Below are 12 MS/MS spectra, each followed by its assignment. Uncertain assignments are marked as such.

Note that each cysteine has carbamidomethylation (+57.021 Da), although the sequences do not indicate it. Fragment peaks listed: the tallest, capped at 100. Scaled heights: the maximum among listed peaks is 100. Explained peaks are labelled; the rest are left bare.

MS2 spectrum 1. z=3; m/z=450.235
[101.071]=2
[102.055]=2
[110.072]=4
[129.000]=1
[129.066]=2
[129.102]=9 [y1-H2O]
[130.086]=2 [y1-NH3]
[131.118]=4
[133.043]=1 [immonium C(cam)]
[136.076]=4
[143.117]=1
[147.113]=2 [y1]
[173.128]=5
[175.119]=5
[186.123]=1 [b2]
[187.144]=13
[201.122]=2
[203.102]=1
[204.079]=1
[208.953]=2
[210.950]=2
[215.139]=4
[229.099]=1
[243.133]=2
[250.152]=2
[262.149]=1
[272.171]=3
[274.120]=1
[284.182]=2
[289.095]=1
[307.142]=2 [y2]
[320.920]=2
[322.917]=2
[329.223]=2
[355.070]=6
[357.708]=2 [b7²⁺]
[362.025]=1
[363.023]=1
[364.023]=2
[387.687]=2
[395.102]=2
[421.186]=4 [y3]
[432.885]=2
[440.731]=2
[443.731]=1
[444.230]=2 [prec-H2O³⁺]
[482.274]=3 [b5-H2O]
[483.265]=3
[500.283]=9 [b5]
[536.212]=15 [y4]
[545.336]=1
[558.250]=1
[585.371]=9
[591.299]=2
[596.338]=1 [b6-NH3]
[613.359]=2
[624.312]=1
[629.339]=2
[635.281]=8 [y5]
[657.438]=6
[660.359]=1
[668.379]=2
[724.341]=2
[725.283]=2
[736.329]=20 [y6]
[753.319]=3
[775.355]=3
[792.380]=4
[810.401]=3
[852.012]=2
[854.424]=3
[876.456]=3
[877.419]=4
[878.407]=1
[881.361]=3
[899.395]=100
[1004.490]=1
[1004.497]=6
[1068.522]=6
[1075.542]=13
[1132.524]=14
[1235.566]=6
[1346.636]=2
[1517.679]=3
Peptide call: GKINSITVDNCK
How sure: 99%
Other candidates: none in contention
Modified residues: only the fixed ones
Bonds covered: 8 of 11
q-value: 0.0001
Protein: Adenylyl cyclase-associated protein 1 (CAP1, Q01518)
Location: 365-376
Precursor neutral mass: 1347.683 Da

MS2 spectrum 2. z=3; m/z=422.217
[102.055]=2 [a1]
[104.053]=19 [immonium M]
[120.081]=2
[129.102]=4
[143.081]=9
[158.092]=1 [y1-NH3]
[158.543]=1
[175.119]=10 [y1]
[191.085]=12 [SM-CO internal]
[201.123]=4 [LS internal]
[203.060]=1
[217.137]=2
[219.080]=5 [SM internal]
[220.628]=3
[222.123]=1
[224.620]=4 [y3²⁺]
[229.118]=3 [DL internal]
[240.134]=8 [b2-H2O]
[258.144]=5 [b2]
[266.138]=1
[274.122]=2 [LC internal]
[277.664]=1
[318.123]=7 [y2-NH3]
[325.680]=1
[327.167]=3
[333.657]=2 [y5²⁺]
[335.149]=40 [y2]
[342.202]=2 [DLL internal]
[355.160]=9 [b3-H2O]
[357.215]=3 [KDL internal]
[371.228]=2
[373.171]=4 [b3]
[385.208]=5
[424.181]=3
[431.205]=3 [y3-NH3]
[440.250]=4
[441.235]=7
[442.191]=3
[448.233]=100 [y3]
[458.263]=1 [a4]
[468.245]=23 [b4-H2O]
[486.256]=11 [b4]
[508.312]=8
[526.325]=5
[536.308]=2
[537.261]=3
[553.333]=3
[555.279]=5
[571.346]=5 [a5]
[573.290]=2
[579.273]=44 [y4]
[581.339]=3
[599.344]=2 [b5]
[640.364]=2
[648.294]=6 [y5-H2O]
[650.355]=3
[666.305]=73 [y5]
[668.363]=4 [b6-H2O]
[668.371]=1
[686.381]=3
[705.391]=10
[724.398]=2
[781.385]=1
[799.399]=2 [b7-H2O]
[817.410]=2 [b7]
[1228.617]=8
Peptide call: EKDLLSMLCR
How sure: 99%
Other candidates: none in contention
Modified residues: only the fixed ones
Bonds covered: 8 of 9
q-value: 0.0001
Protein: Syntabulin (SYBU, Q9NX95)
Location: 201-210
Precursor neutral mass: 1263.629 Da

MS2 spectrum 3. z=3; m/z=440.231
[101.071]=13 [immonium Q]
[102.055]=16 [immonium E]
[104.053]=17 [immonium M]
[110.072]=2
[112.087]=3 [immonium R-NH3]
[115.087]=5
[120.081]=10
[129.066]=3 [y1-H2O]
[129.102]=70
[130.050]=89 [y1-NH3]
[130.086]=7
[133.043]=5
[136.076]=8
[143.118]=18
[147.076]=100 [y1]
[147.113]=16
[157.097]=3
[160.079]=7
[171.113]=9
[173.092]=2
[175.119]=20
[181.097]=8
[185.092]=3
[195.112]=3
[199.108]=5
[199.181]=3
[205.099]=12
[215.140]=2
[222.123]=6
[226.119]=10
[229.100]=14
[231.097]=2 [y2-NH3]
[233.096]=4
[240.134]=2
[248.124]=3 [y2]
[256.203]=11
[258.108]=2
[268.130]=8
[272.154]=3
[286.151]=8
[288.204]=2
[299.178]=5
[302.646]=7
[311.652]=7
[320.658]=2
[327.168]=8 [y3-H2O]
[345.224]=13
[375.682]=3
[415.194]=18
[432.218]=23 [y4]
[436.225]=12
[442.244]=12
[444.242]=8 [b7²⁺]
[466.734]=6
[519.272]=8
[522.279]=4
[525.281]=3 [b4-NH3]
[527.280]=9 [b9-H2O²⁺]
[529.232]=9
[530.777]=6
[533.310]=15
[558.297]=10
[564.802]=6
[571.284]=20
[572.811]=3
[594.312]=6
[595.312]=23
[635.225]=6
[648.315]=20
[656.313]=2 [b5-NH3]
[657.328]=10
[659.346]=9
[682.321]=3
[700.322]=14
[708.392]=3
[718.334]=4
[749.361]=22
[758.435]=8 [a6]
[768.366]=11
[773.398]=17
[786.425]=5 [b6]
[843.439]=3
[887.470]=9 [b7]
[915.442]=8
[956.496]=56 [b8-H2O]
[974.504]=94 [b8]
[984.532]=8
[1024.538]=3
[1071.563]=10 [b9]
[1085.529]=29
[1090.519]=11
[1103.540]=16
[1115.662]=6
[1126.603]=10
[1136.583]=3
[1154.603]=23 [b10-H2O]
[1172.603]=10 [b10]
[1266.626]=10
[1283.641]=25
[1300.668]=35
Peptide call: KREQMLTSPTQ
How sure: 99%
Other candidates: none in contention
Modified residues: none
Bonds covered: 5 of 10
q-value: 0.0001
Protein: Acylglycerol kinase, mitochondrial (AGK, Q53H12)
Location: 412-422
Precursor neutral mass: 1317.671 Da

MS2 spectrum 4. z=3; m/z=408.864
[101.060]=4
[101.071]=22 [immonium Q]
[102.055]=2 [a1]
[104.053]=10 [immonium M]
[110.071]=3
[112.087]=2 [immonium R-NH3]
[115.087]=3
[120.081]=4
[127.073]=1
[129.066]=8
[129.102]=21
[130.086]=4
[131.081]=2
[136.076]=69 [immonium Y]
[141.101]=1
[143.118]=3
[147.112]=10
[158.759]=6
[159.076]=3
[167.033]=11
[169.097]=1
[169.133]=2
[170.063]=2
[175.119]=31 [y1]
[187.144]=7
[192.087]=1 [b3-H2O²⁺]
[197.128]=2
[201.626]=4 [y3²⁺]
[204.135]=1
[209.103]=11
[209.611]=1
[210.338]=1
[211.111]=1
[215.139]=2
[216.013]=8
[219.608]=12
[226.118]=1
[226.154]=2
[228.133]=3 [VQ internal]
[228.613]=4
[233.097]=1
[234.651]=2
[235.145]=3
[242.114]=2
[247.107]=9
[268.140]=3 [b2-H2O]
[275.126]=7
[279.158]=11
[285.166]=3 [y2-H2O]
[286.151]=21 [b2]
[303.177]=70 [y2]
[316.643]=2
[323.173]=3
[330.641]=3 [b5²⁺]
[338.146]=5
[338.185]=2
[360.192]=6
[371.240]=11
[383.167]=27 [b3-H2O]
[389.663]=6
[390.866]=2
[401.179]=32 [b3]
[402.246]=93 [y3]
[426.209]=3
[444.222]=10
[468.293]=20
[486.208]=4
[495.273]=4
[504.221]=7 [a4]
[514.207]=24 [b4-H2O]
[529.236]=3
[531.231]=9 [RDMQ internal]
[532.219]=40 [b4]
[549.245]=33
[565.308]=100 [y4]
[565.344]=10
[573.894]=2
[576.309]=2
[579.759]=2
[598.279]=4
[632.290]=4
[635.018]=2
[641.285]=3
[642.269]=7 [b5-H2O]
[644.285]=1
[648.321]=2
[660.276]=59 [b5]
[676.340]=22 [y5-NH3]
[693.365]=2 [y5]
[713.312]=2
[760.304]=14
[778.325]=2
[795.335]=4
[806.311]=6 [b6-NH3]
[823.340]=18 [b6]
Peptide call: ERDMQYVQR
How sure: 99%
Other candidates: none in contention
Modified residues: none
Bonds covered: 7 of 8
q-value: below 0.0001
Protein: Cytoplasmic 60S subunit biogenesis factor ZNF622 (ZNF622, Q969S3)
Location: 442-450
Precursor neutral mass: 1223.570 Da

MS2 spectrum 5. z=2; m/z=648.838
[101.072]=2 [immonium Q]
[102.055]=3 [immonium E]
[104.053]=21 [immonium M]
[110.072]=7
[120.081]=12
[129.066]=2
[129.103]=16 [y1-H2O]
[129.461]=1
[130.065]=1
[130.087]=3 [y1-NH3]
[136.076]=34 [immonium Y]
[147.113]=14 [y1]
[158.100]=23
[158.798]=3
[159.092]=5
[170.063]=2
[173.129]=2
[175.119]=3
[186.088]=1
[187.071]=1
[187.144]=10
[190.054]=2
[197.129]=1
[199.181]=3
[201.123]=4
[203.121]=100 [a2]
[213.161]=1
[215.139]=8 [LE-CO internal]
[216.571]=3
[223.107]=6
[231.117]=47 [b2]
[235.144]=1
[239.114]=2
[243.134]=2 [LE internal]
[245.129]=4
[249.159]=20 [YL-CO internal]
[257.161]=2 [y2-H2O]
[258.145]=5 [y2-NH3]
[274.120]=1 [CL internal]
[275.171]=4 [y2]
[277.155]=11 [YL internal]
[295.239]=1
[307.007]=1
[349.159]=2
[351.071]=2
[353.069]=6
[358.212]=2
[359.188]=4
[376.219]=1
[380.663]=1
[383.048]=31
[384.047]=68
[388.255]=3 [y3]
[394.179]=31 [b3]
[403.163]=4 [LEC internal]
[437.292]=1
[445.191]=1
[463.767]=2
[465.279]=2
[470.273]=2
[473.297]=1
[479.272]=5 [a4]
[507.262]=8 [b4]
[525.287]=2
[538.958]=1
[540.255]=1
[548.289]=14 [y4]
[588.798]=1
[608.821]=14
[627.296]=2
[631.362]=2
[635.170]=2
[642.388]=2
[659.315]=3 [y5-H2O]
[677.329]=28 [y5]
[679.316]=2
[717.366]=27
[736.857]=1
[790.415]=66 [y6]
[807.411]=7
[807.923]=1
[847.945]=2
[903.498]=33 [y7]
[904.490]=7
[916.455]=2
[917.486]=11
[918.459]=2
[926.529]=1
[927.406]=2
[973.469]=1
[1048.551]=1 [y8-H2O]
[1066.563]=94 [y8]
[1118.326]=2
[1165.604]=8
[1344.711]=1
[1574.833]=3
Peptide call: MVYLLECLQK
How sure: 99%
Other candidates: none in contention
Modified residues: only the fixed ones
Bonds covered: 8 of 9
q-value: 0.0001
Protein: Probable ATP-dependent RNA helicase DDX41 (DDX41, Q9UJV9)
Location: 421-430
Precursor neutral mass: 1295.661 Da

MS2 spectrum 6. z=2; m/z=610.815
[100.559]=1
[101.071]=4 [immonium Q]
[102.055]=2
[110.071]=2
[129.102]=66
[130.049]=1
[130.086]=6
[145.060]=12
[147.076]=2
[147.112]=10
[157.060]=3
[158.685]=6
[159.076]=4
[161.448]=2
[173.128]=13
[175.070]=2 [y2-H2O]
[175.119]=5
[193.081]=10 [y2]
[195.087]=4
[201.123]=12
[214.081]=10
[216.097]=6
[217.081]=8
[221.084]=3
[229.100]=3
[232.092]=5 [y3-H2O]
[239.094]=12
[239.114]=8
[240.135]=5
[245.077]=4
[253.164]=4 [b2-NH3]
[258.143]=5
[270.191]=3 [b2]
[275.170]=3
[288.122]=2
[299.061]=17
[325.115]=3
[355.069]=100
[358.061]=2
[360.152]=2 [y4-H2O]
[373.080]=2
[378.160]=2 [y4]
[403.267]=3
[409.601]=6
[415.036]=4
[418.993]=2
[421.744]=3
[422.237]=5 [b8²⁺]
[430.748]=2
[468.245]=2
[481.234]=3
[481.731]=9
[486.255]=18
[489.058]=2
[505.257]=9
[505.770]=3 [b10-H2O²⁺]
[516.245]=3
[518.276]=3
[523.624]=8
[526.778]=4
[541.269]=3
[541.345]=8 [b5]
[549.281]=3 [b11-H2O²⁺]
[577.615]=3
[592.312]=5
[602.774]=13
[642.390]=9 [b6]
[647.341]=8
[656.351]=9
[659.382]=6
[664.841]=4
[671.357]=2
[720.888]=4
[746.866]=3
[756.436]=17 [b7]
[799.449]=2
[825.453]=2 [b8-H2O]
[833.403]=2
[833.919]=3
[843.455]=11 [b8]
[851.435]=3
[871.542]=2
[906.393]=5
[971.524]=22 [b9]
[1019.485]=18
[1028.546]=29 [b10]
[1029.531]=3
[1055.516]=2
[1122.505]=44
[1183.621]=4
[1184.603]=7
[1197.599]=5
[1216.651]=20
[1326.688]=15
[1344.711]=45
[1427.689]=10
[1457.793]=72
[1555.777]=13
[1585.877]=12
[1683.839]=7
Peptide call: LRTGLTNSQGSS
How sure: 90%
Other candidates: none in contention
Modified residues: none
Bonds covered: 7 of 11
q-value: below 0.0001
Protein: Inner nuclear membrane protein Man1 (LEMD3, Q9Y2U8)
Location: 900-911
Precursor neutral mass: 1219.615 Da

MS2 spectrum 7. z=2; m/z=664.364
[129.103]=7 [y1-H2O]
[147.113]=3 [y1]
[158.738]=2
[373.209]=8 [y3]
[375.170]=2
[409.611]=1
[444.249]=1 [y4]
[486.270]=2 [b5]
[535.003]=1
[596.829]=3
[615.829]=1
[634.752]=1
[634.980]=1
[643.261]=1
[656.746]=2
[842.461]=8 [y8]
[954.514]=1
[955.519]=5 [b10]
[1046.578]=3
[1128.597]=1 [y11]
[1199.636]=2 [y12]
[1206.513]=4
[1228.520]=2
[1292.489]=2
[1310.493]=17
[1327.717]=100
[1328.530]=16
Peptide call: KAASQPTSLAPEK
How sure: 99%
Other candidates: none in contention
Modified residues: none
Bonds covered: 6 of 12
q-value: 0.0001
Protein: Membrane-bound acylglycerophosphatidylinositol O-acyltransferase MBOAT7 (MBOAT7, Q96N66)
Location: 456-468
Precursor neutral mass: 1326.713 Da

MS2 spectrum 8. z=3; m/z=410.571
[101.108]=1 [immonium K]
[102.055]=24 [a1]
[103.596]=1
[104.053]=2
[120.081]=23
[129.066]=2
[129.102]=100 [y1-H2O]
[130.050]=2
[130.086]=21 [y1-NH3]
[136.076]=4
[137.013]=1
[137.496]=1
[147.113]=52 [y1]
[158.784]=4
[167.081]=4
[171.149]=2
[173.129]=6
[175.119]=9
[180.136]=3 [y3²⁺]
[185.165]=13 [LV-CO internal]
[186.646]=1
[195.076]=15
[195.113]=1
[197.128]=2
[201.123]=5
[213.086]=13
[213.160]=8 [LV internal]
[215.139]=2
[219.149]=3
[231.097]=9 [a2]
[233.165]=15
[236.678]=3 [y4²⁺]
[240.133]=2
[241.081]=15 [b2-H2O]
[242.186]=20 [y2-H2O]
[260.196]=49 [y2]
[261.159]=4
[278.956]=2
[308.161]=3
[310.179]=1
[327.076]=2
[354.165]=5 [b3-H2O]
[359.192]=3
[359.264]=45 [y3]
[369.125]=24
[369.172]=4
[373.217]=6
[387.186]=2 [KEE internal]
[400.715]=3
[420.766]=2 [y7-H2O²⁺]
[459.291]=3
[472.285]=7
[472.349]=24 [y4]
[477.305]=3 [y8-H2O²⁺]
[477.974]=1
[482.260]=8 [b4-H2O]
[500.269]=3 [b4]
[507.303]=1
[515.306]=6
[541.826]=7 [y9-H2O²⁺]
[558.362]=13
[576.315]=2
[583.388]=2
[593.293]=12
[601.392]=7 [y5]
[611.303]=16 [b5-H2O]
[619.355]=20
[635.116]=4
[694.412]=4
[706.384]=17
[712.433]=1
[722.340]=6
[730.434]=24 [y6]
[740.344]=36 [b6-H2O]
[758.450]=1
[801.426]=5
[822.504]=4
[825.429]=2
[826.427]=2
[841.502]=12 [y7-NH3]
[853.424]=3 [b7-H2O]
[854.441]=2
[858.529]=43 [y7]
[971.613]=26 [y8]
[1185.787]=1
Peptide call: EELKEELVLK
How sure: 99%
Other candidates: none in contention
Modified residues: none
Bonds covered: 8 of 9
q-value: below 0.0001
Protein: Transport and Golgi organization protein 1 homolog (MIA3, Q5JRA6)
Location: 616-625
Precursor neutral mass: 1228.691 Da

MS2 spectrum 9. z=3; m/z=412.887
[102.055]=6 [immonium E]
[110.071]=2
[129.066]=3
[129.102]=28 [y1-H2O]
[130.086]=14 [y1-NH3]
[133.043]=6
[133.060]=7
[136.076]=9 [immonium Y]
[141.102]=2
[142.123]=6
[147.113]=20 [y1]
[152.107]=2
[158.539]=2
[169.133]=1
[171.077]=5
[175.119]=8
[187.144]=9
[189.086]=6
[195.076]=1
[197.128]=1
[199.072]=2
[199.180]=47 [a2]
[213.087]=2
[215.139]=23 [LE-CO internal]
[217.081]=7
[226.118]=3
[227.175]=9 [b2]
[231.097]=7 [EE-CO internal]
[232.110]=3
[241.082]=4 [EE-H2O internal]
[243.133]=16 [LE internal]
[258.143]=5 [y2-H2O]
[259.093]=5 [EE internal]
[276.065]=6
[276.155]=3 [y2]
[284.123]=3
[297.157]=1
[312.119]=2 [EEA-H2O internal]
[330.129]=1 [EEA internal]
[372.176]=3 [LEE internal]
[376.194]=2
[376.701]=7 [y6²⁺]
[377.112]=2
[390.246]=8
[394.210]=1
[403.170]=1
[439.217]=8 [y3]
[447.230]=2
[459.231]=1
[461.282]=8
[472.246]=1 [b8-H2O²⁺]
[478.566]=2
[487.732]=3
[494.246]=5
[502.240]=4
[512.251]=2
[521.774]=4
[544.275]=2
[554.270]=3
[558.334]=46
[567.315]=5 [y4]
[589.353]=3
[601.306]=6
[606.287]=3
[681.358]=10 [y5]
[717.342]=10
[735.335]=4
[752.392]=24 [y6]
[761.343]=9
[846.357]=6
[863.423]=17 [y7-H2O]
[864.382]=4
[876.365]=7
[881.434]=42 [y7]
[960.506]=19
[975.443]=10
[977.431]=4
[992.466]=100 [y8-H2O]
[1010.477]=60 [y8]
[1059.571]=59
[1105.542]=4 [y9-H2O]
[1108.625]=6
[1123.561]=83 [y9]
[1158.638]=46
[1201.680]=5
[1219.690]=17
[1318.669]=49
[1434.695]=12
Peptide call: LLEEANKYEK
How sure: 99%
Other candidates: none in contention
Modified residues: none
Bonds covered: 9 of 9
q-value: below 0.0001
Protein: Thyroid receptor-interacting protein 11 (TRIP11, Q15643)
Location: 732-741
Precursor neutral mass: 1235.639 Da

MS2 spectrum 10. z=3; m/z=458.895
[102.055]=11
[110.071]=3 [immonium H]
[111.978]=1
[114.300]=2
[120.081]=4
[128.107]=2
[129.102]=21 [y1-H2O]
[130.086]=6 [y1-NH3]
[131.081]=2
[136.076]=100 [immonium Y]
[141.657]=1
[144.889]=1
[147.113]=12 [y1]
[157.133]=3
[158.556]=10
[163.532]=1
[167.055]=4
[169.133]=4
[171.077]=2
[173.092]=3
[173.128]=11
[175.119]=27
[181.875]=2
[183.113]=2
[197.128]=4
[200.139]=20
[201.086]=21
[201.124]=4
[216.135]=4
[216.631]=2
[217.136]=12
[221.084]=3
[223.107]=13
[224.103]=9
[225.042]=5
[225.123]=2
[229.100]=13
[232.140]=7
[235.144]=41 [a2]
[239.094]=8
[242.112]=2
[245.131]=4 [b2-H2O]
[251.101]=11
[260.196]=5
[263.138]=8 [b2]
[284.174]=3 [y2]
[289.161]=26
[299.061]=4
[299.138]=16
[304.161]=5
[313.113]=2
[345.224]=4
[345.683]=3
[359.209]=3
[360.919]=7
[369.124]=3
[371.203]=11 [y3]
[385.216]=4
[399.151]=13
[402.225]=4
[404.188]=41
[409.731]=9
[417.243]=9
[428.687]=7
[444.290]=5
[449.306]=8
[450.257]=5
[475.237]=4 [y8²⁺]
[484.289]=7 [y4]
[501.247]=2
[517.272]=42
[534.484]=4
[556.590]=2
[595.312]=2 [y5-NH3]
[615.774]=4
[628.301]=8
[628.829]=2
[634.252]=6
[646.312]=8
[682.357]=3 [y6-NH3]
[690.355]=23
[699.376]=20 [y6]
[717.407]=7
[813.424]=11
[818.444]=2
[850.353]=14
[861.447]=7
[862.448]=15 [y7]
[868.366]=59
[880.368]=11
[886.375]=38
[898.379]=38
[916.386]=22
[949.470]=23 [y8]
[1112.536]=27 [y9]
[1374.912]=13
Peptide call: VYYSYSQISHK
How sure: 99%
Other candidates: none in contention
Modified residues: none
Bonds covered: 8 of 10
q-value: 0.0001
Protein: Tuftelin-interacting protein 11 (TFIP11, Q9UBB9)
Location: 278-288
Precursor neutral mass: 1373.663 Da

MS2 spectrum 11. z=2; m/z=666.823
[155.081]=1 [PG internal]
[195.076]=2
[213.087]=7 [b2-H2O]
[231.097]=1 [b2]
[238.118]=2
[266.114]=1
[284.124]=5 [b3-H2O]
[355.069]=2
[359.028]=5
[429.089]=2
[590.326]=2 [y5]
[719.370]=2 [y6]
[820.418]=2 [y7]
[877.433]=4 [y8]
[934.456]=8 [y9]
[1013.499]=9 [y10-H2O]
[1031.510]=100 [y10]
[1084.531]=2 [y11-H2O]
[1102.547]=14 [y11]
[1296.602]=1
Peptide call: ETAPGGTESQSLR
How sure: 99%
Other candidates: none in contention
Modified residues: none
Bonds covered: 7 of 12
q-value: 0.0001
Protein: Rho GTPase-activating protein 18 (ARHGAP18, Q8N392)
Location: 183-195
Precursor neutral mass: 1331.631 Da

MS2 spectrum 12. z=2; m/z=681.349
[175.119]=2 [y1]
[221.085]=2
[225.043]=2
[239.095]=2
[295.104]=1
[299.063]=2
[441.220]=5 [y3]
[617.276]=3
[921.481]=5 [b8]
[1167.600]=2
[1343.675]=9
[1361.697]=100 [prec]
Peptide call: RPNPDILDHER
How sure: 60%
Other candidates: none in contention
Precursor neutral mass: 1360.683 Da

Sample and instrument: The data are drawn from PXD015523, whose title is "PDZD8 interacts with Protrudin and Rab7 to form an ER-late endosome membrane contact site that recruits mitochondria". Species: Homo sapiens. DSP-crosslinked HCT116 lysates; antibody pull-down on protein G magnetic beads, on-column trypsin digestion, C18 StageTips; 50 cm PepMap column, 140 min gradient, Q Exactive Plus, data-dependent top-10 HCD; MaxQuant/Andromeda peak lists. Enzymatic digestion was performed using trypsin. Instrument used: Q Exactive Plus. Note that fragments of known charge are reported as if singly charged.